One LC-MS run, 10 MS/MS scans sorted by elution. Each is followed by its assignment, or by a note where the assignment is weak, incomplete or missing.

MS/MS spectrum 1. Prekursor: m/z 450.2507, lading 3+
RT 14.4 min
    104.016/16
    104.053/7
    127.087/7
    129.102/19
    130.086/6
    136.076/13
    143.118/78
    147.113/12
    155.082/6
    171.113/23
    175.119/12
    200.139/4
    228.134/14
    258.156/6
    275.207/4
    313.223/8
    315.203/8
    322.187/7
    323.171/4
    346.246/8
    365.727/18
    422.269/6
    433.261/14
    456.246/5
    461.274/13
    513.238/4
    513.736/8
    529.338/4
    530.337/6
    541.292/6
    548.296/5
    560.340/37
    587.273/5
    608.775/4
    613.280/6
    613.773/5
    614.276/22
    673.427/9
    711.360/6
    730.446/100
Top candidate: GPIYEVHHGIVK
Assignment confidence: fairly high
PTMs: none
Calculated mass: 1347.7299 Da
Mass error: +0.3 ppm
Cleavages seen: 3 of 11
Protein match: DUF374 domain-containing protein (Amuc_1640, B2UM16)
Protein positions: 140-151
Ion assignments:
m/z 129.10: y(1)-H2O
m/z 136.08: imm(Y)
m/z 147.11: y(1)
m/z 127.09: a(2)
m/z 155.08: b(2)
m/z 541.29: y(9)²⁺
m/z 130.09: y(1)-NH3

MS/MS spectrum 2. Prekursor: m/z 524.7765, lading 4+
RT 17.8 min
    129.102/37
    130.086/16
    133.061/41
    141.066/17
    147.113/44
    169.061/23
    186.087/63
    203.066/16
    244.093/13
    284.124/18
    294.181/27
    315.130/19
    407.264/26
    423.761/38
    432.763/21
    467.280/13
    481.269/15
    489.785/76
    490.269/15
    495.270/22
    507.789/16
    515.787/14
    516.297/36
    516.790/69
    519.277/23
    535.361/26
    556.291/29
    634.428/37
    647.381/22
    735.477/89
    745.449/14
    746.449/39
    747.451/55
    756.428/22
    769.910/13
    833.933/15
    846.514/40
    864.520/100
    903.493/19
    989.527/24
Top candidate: RLSPLHHIMSHASAQPSLN
Assignment confidence: low
Ion assignments:
m/z 133.06: y(1)
m/z 556.29: b(15)³⁺
m/z 833.93: b(15)²⁺
m/z 769.91: b(14)²⁺
Probably co-isolated: ANETVKLFK [z=2] - y(1) 147.11, b(2) 186.09, y(2) 294.18, b(3) 315.13, y(3) 407.26, y(4) 535.36, y(5) 634.43, y(6) 735.48, b(7) 756.43, y(7) 864.52, b(8) 903.49

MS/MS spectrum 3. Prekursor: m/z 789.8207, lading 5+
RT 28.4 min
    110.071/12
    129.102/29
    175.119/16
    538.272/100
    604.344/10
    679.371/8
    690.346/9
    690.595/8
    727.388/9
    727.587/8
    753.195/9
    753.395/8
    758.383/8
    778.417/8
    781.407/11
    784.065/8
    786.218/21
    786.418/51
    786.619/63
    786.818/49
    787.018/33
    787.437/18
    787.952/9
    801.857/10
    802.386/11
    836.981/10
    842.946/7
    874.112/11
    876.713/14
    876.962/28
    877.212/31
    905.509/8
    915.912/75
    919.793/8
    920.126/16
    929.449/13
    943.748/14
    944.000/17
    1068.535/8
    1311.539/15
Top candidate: LAEKHNVLVALHTDHCQPEHVDTFLRPLIAESRR
Assignment confidence: low
Ion assignments:
m/z 786.62: precursor-NH3⁵⁺ iso1
m/z 786.42: precursor-NH3⁵⁺
m/z 786.82: precursor-NH3⁵⁺ iso2
m/z 787.02: precursor-NH3⁵⁺ iso3
m/z 786.22: precursor-H2O⁵⁺
m/z 787.44: y(13)²⁺
m/z 920.13: y(23)³⁺ iso1
m/z 175.12: y(1)
m/z 110.07: imm(H)
m/z 874.11: y(22)³⁺
m/z 836.98: y(14)²⁺
m/z 919.79: y(23)³⁺
m/z 679.37: y(17)³⁺
m/z 758.38: b(20)³⁺
m/z 905.51: b(8)
m/z 1068.54: b(19)²⁺

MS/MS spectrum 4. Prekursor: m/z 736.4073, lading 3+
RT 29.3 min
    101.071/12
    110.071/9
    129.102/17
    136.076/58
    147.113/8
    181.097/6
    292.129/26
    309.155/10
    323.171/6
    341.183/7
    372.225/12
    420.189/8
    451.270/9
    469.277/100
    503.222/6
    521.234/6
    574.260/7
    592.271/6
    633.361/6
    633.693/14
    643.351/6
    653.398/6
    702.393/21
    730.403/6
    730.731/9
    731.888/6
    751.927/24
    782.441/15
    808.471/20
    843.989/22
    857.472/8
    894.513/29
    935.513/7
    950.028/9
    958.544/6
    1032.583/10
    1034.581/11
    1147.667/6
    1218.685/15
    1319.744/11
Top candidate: AGYQTAIVGKWHLEAIPPGAK
Assignment confidence: high
PTMs: none
Calculated mass: 2206.1899 Da
Mass error: +4.6 ppm
Cleavages seen: 12 of 20
Protein match: Sulfatase (Amuc_1033, B2UQX4)
Protein positions: 122-142
Ion assignments:
m/z 469.28: y(5)
m/z 136.08: imm(Y)
m/z 894.51: y(17)²⁺
m/z 292.13: b(3)
m/z 751.93: y(14)²⁺
m/z 843.99: y(16)²⁺
m/z 702.39: y(13)²⁺
m/z 808.47: y(15)²⁺
m/z 129.10: y(1)-H2O
m/z 782.44: y(8)
m/z 101.07: a(2)
m/z 372.23: y(4)
m/z 1032.58: y(10)
m/z 110.07: imm(H)
m/z 730.73: precursor-NH3³⁺
m/z 950.03: y(18)-NH3²⁺
m/z 147.11: y(1)
m/z 420.19: b(4)
m/z 574.26: b(6)-H2O
m/z 323.17: internal PPGA
m/z 958.54: y(18)²⁺
m/z 592.27: b(6)
m/z 503.22: b(5)-H2O
m/z 653.40: y(7)
m/z 521.23: b(5)
m/z 730.40: precursor-H2O³⁺

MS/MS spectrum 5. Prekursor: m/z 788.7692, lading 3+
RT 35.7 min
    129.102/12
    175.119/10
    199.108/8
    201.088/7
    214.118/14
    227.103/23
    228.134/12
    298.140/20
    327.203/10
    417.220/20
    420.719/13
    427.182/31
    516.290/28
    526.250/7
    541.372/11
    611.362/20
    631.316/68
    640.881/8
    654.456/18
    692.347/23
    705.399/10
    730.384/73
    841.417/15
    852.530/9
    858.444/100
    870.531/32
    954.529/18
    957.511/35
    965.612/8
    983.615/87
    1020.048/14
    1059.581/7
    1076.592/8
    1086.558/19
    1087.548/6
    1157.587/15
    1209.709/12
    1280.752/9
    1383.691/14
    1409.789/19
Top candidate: VNLMYDILHEGNIIKPPKGGR
Assignment confidence: fairly high
PTMs: none
Calculated mass: 2363.2784 Da
Mass error: +3.1 ppm
Cleavages seen: 4 of 20
Protein match: site-specific DNA-methyltransferase (adenine-specific) (Amuc_1521, B2ULF5)
Protein positions: 303-323
Ion assignments:
m/z 611.36: y(6)
m/z 214.12: b(2)
m/z 327.20: b(3)
m/z 175.12: y(1)

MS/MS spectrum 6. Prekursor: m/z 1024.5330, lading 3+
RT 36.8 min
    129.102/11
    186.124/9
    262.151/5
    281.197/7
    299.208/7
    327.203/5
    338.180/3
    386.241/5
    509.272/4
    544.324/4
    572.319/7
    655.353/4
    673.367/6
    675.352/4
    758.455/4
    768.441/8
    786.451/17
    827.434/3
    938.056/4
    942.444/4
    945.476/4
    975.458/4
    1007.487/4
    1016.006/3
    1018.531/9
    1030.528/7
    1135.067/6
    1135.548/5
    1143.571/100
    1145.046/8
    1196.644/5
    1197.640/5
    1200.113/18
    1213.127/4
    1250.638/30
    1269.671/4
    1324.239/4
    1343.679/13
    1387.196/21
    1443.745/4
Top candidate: GKLSWTLPEGITATVEGNQLSVDRAGESR
Assignment confidence: fairly high
PTMs: none
Calculated mass: 3070.5683 Da
Mass error: +2.9 ppm
Cleavages seen: 10 of 28
Protein match: Large ribosomal subunit protein uL6 (rplF, B2UQM5)
Protein positions: 31-59
Ion assignments:
m/z 1143.57: y(22)²⁺
m/z 1250.64: y(24)²⁺
m/z 1387.20: y(26)²⁺
m/z 1200.11: y(23)²⁺
m/z 786.45: b(7)
m/z 1343.68: y(25)²⁺
m/z 1018.53: precursor-H2O³⁺
m/z 186.12: b(2)
m/z 768.44: b(7)-H2O
m/z 299.21: b(3)
m/z 1030.53: y(20)²⁺
m/z 281.20: b(3)-H2O
m/z 572.32: b(5)
m/z 1135.07: y(22)-NH3²⁺
m/z 673.37: b(6)
m/z 386.24: b(4)
m/z 262.15: y(2)
m/z 1443.75: y(27)²⁺
m/z 945.48: y(18)²⁺
m/z 675.35: y(6)
m/z 544.32: a(5)
m/z 655.35: b(6)-H2O
m/z 758.46: a(7)
m/z 338.18: y(6)²⁺

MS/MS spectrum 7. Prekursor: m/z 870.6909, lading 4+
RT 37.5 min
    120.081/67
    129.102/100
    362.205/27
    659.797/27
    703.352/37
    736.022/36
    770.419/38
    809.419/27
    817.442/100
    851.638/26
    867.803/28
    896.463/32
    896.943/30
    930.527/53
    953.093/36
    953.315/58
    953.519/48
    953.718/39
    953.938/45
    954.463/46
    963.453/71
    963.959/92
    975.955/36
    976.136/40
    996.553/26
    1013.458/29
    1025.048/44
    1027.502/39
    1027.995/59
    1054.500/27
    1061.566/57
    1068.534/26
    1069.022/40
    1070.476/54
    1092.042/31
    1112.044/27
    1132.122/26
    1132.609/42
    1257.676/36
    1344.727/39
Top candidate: YFRDAMTGAGFTIGGKDHPISPVMLGDAVLSQK
Assignment confidence: fairly high
PTMs: none
Calculated mass: 3478.7377 Da
Mass error: -0.9 ppm
Cleavages seen: 12 of 32
Protein match: 2-amino-3-ketobutyrate coenzyme A ligase (kbl, B2ULD3)
Protein positions: 309-341
Ion assignments:
m/z 129.10: y(1)-H2O
m/z 817.44: y(8)
m/z 963.96: b(18)²⁺ iso1
m/z 963.45: b(18)²⁺
m/z 120.08: imm(F)
m/z 1061.57: y(10)
m/z 1070.48: b(10)
m/z 930.53: y(9)
m/z 954.46: b(18)-H2O²⁺
m/z 1025.05: y(20)²⁺
m/z 1344.73: y(13)
m/z 1257.68: y(12)
m/z 1013.46: b(9)
m/z 362.21: y(3)
m/z 659.80: b(12)²⁺
m/z 1112.04: b(21)²⁺
m/z 1132.12: y(22)²⁺
m/z 1068.53: b(20)²⁺

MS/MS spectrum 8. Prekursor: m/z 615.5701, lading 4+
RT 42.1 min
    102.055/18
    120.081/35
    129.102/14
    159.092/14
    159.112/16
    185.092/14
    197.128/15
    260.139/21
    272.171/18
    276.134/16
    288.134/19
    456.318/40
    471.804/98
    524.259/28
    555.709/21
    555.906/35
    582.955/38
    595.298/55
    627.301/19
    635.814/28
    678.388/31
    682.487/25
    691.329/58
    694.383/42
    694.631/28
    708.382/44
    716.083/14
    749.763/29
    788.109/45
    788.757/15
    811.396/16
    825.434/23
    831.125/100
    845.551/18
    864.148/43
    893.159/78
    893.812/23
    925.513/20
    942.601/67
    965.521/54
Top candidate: GEDGKMHLLTGNQIGSLLAWYR
Assignment confidence: fairly high
PTMs: none
Calculated mass: 2458.2427 Da
Mass error: +3.5 ppm
Cleavages seen: 6 of 21
Protein match: Phosphoglucomutase/phosphomannomutase alpha/beta/alpha domain I (Amuc_0155, B2ULV5)
Protein positions: 361-382
Ion assignments:
m/z 691.33: b(13)²⁺
m/z 595.30: y(4)
m/z 965.52: y(8)
m/z 708.38: y(5)
m/z 524.26: y(3)
m/z 627.30: b(12)²⁺
m/z 102.06: imm(E)
m/z 159.09: imm(W)
Probably co-isolated: WTPYLIPLVK [z=2] - b(2) 288.13, y(4) 456.32, y(6) 682.49, y(7) 845.55, y(8) 942.60

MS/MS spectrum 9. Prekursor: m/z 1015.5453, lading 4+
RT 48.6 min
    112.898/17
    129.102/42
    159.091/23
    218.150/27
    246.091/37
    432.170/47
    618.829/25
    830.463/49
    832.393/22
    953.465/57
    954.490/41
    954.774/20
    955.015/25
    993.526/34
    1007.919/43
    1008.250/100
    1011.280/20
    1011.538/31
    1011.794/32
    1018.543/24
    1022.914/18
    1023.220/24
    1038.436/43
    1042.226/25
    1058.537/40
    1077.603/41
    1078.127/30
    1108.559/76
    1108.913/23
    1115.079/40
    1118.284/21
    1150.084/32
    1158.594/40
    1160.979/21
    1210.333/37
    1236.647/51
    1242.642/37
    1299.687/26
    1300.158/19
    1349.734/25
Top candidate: MNWFKTDDIRIQDIEPLISPAILIKDYPATTEIAK
Assignment confidence: high
PTMs: none
Calculated mass: 4058.1438 Da
Mass error: +2.0 ppm
Cleavages seen: 17 of 34
Protein match: Phospho-2-dehydro-3-deoxyheptonate aldolase (Amuc_0744, B2UQ45)
Protein positions: 1-35
Ion assignments:
m/z 1008.25: y(27)³⁺ iso1
m/z 1108.56: y(10)
m/z 953.47: b(15)²⁺
m/z 1236.65: y(11)
m/z 830.46: y(8)
m/z 432.17: b(3)
m/z 1038.44: b(8)
m/z 1007.92: y(27)³⁺
m/z 129.10: y(1)-H2O
m/z 1058.54: b(17)²⁺
m/z 1115.08: b(18)²⁺
m/z 1158.59: b(19)²⁺
m/z 246.09: b(2)
m/z 1242.64: b(21)²⁺
m/z 993.53: y(9)
m/z 1011.79: precursor-NH3⁴⁺ iso2
m/z 1150.08: b(19)-NH3²⁺
m/z 1011.54: precursor-NH3⁴⁺ iso1
m/z 218.15: y(2)
m/z 1349.73: y(12)
m/z 618.83: y(11)²⁺
m/z 159.09: imm(W)
m/z 832.39: b(13)²⁺
m/z 1118.28: y(30)³⁺
m/z 1160.98: y(31)³⁺
m/z 1011.28: precursor-NH3⁴⁺

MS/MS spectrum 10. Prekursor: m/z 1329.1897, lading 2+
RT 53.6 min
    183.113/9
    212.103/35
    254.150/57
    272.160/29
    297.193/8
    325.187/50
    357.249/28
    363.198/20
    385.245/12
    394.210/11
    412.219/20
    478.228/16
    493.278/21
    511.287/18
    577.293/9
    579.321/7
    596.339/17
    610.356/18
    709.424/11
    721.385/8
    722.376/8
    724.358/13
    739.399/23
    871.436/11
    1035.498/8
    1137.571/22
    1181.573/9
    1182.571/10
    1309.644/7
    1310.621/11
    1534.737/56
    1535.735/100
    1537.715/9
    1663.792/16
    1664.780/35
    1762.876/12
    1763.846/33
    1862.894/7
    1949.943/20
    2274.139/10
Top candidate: LSAIPNISVVEPQGAFYFFVDTSR
Assignment confidence: high
PTMs: none
Calculated mass: 2656.3537 Da
Mass error: +4.2 ppm
Cleavages seen: 14 of 23
Protein match: Aminotransferase (Amuc_1589, B2ULM2)
Protein positions: 308-331
Ion assignments:
m/z 1535.74: y(13) iso1
m/z 254.15: b(3)-H2O
m/z 1534.74: y(13)
m/z 325.19: internal IPN
m/z 272.16: b(3)
m/z 357.25: a(4)
m/z 412.22: internal PNIS
m/z 363.20: y(3)
m/z 610.36: internal PNISVV
m/z 511.29: internal PNISV
m/z 596.34: b(6)
m/z 1663.79: y(14)
m/z 478.23: y(4)
m/z 724.36: y(6)
m/z 1762.88: y(15)
m/z 385.25: b(4)
m/z 394.21: internal FFV
m/z 871.44: y(7)
m/z 709.42: b(7)
m/z 1182.57: y(9) iso1
m/z 1181.57: y(9)
m/z 183.11: b(2)-H2O
m/z 577.29: y(5)
m/z 579.32: b(6)-NH3
m/z 1309.64: y(11)

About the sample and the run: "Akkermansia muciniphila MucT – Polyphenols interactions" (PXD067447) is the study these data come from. Material from Akkermansia muciniphila ATCC BAA-835 was analysed. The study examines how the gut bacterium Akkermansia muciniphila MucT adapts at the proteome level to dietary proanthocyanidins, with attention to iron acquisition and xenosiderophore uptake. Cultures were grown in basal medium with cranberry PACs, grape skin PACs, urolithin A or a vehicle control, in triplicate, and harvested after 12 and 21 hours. The sample: strain: MucT (ATCC BAA-835); material: cells; medium: basal medium; treatment: vehicle control; time: 12 h. Digest: trypsin. Mass spectrometer Orbitrap Exploris 480, fragmentation HCD.